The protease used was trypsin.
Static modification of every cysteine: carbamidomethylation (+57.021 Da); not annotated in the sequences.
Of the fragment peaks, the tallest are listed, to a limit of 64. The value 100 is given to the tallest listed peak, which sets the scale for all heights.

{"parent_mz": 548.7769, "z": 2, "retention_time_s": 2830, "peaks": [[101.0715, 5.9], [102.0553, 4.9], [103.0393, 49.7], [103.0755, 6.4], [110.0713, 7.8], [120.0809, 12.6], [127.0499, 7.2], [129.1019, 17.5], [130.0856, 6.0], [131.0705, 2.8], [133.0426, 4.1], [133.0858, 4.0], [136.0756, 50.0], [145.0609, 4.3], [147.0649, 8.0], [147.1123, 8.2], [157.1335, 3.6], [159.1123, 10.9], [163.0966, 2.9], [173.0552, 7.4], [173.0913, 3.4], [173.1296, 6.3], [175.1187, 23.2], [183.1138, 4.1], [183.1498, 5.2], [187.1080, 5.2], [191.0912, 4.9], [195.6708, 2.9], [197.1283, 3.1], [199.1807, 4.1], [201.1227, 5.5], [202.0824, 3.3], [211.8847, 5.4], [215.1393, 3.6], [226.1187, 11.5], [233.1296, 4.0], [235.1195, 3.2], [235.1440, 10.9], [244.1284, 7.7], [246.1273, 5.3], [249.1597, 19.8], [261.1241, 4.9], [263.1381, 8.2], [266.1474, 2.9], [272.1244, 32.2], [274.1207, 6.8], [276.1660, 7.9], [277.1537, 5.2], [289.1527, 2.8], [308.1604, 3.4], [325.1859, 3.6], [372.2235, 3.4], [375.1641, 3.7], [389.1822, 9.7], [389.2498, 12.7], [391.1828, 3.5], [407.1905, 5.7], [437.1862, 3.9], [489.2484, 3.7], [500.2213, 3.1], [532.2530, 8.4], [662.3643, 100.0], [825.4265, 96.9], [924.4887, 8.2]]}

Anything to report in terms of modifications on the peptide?
No.

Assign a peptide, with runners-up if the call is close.
* GDVYICLTR - 0.99

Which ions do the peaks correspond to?
* 133.04 = imm. C(cam)
* 136.08 = imm. Y
* 145.06 = a2
* 173.06 = b2
* 175.12 = y1
* 197.13 = int LT-H2O
* 215.14 = int LT
* 235.14 = int VY-CO
* 244.13 = a3
* 246.13 = int IC-CO
* 249.16 = int YI-CO
* 263.14 = int VY
* 272.12 = b3
* 274.12 = int IC
* 276.17 = y2
* 277.15 = int YI
* 372.22 = y3-NH3
* 389.25 = y3
* 437.19 = int YIC
* 532.25 = y4-NH3
* 662.36 = y5
* 825.43 = y6
* 924.49 = y7